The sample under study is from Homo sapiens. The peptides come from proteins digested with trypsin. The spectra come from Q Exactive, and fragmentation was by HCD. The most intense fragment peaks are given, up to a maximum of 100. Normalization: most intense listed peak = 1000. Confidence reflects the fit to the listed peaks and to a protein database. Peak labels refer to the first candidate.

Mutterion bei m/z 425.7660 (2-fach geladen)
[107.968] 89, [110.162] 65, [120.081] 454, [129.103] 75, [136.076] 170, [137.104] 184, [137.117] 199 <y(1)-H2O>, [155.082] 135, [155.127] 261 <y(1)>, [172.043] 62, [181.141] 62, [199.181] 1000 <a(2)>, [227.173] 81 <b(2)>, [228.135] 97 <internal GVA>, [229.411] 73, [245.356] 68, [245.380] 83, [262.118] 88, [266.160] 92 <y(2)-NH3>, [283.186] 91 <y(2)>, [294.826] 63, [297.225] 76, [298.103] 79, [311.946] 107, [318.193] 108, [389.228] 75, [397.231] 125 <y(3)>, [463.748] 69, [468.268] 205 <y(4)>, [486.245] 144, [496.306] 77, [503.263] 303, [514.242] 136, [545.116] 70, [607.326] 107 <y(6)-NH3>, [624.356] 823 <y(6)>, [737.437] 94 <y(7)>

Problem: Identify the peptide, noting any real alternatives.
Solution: LIGVANQK[+8.0142] (secure, 99%)